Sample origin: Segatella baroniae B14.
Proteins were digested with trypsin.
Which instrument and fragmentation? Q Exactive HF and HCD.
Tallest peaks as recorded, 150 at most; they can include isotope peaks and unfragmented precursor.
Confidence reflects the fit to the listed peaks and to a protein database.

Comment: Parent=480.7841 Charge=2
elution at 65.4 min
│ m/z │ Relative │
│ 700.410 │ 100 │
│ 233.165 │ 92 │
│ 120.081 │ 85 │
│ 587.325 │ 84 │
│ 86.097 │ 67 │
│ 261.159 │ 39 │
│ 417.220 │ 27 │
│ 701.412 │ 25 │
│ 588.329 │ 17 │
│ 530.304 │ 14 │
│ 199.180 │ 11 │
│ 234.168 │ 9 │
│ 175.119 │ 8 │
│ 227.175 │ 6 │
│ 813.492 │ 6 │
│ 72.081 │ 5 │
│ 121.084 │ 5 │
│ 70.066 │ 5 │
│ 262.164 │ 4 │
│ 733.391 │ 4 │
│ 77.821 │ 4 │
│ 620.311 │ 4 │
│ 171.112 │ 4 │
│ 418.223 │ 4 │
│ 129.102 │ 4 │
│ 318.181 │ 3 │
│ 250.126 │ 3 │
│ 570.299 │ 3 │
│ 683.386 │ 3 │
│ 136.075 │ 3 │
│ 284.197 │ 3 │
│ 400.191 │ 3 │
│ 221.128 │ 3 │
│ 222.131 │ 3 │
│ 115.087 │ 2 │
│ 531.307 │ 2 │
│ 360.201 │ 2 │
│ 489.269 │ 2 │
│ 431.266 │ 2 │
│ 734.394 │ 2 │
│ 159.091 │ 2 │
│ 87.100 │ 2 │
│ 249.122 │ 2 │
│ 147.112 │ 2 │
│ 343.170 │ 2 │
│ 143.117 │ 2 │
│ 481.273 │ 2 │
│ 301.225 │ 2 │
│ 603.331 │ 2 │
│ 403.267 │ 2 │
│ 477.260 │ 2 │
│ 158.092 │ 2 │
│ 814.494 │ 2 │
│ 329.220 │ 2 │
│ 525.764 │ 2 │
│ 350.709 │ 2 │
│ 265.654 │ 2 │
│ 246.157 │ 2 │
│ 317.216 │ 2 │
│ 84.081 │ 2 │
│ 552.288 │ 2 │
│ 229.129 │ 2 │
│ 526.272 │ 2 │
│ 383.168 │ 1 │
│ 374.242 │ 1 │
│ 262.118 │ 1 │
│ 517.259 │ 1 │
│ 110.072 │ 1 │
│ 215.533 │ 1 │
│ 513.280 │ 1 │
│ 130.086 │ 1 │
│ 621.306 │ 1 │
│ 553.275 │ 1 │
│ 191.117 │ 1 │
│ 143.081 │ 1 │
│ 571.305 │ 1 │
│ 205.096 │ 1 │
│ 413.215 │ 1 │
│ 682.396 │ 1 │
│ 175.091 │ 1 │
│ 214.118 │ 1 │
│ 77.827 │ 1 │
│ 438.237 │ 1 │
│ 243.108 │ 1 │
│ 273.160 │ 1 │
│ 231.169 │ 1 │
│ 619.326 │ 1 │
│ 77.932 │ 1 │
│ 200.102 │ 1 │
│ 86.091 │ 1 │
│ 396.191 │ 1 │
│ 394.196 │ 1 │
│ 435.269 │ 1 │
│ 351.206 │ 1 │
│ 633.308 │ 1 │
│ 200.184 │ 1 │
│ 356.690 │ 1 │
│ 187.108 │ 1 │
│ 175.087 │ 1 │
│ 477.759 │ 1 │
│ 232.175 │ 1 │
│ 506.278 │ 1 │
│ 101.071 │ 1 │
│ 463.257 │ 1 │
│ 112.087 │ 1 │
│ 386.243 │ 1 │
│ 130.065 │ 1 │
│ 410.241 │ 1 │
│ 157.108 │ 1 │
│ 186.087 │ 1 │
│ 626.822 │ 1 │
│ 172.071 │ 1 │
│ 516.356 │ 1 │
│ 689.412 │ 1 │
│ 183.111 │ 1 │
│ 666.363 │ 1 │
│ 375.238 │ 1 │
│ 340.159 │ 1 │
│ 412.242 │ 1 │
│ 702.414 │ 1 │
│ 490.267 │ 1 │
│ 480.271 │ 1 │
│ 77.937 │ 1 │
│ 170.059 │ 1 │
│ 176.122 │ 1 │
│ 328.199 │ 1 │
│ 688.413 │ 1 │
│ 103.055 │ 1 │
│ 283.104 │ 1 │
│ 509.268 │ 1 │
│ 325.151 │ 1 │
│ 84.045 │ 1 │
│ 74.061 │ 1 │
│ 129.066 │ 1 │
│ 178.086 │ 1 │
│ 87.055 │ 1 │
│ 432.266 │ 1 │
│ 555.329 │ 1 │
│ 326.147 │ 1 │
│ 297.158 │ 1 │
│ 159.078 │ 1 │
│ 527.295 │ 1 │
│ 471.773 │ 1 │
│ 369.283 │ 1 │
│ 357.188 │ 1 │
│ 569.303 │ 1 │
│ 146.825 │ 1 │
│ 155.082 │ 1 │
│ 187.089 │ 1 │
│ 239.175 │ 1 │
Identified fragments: imm(L/I) = 86.097; imm(N) = 87.055; imm(L/I) isotope = 87.100; imm(R-NH3) = 112.087; imm(F) = 120.081; imm(F) isotope = 121.084; internal LG-CO = 143.117; y1-H2O = 157.108; y1-NH3 = 158.092; internal LG = 171.112; internal GN = 172.071; y1 = 175.119; y1 isotope = 176.122; internal NA = 186.087; internal LL-CO = 199.180; internal LL-CO isotope = 200.184; internal LL = 227.175; y2-NH3 = 229.129; a2 = 233.165; a2 isotope = 234.168; internal GNA = 243.108; y2 = 246.157; b2 = 261.159; b2 isotope = 262.164; y5^2+ = 265.654; internal LLG = 284.197; y3-NH3 = 343.170; y7^2+ = 350.709; y3 = 360.201; b3 = 374.242; y4-NH3 = 400.191; a4 = 403.267; y4 = 417.220; y4 isotope = 418.223; b4 = 431.266; b4 isotope = 432.266; y5-NH3 = 513.280; y5 = 530.304; y5 isotope = 531.307; y6-NH3 = 570.299; y6-NH3 isotope = 571.305; y6 = 587.325; y6 isotope = 588.329; y7-NH3 = 683.386; y7 = 700.410; y7 isotope = 701.412; y7 2nd isotope = 702.414; y8 = 813.492; y8 isotope = 814.494
Putative peptide: FLLGLGNAR
Confidence: firm
Alternative assignments: none
PTMs: none
Formula: C44H73N13O11
Theoretical neutral mass: 959.5553 Da
Share of listed intensity explained: 83%
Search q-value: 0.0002
Source protein: Uncharacterized protein (PBR_1967, D8DWD7)
Measured neutral mass: 959.554 Da